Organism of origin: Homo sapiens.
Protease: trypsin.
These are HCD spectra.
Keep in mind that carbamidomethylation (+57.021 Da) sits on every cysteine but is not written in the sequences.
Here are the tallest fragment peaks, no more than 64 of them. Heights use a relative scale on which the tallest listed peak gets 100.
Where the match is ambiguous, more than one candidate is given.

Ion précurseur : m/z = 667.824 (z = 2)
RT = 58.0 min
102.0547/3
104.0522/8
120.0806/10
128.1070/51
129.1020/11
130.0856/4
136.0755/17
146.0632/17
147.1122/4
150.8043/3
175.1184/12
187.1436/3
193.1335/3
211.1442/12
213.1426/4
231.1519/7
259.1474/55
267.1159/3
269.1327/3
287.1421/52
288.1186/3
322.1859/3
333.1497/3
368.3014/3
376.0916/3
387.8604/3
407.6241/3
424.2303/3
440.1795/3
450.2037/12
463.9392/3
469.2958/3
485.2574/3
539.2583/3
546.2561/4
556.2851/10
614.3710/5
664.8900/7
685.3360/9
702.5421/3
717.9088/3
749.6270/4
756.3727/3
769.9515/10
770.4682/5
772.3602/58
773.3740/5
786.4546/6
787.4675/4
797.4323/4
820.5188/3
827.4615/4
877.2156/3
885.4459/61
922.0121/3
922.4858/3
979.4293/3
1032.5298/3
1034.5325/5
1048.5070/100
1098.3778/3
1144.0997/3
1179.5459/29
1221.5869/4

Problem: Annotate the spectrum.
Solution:
102.0547 imm(E)
104.0522 imm(M)
120.0806 imm(F)
128.1070 a1
136.0755 imm(Y)
175.1184 y1
259.1474 a2
269.1327 b2-H2O
287.1421 b2
288.1186 internal-SEA
322.1859 y2
450.2037 b3
539.2583 y4-NH3
556.2851 y4
685.3360 y5
772.3602 y6
885.4459 y7
1048.5070 y8
1179.5459 y9

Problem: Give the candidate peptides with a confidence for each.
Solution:
- (ac)-IMYLSEAYFR, 99%

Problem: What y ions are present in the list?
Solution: y1, y2, y4, y5, y6, y7, y8 and y9.